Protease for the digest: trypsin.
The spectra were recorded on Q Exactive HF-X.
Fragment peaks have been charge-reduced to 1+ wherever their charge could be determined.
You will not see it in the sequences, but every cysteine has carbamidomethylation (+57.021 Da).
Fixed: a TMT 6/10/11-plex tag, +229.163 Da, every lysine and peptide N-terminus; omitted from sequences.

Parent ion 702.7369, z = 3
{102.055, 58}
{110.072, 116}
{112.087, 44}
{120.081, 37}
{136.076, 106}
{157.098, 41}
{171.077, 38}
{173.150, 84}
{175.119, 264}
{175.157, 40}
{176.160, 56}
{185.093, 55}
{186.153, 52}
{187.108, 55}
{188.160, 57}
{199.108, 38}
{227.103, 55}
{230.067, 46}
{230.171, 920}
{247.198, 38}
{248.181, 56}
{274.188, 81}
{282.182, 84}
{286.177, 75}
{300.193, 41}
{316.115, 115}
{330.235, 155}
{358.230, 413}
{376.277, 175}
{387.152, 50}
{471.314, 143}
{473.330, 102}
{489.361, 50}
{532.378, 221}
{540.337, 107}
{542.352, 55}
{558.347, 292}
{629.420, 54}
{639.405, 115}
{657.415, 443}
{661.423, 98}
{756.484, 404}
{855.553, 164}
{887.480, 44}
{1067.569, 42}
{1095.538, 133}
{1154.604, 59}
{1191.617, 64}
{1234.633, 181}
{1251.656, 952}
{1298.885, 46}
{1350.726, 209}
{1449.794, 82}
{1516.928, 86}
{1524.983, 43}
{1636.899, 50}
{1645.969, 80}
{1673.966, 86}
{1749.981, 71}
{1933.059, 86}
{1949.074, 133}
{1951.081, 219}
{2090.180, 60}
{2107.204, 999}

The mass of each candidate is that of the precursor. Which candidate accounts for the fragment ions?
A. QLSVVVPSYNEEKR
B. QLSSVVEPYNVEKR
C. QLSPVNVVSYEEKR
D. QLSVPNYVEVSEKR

Pick A, QLSVVVPSYNEEKR. Matching the b and y ions to the spectrum gives 14 for A, 6 for B, 6 for C and 8 for D.

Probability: 99%
Identified fragments: y1 +R = 175.119; y2 +K = 532.378; y3 +E = 661.423; y6 +YNE = 1067.569; y7 +S = 1154.604; y8 +P = 1251.656; y9 +V = 1350.726; y10 +V = 1449.794; b1 +Q = 358.230; b2 +L = 471.314; b3 +S = 558.347; b4 +V = 657.415; b5 +V = 756.484; b6 +V = 855.553; y5-NH3 = 887.480; y8-NH3 = 1234.633; b3-H2O = 540.337; b4-H2O = 639.405; a1 = 330.235; a4 = 629.420; int(PS-CO) = 157.098; int(PS) = 185.093; int(SV) = 187.108; int(LSV-H2O) = 282.182; int(SVV) = 286.177; int(LSV) = 300.193; E immonium = 102.055; R-NH3 immonium = 112.087; Y immonium = 136.076; whole tag = 230.171